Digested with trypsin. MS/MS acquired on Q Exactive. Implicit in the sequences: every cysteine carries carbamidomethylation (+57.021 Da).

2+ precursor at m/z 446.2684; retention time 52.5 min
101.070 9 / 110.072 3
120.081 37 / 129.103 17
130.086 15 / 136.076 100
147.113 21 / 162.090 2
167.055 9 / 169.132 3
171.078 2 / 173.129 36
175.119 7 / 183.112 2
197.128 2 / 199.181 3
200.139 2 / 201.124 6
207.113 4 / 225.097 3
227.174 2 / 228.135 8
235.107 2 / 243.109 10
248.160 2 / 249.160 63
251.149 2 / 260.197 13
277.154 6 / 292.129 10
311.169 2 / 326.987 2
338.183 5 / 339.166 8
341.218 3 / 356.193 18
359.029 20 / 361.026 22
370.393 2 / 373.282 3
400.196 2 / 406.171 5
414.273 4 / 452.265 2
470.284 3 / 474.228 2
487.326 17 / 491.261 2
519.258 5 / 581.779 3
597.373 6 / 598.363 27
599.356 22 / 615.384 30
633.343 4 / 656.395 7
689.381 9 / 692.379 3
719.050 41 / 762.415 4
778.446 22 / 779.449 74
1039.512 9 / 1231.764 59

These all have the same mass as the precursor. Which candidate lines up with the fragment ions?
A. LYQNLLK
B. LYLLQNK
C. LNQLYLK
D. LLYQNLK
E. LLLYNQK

Choice A (LYQNLLK).

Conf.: 0.99
Marked peaks:
mz,ion
101.070,immonium Q
129.103,y1-H2O
130.086,y1-NH3
136.076,immonium Y
147.113,y1
249.160,a2
260.197,y2
277.154,b2
341.218,internal-NLL
356.193,internal-QNL
373.282,y3
406.171,internal-YQN
487.326,y4
491.261,a4
519.258,b4
598.363,y5-NH3
615.384,y5
778.446,y6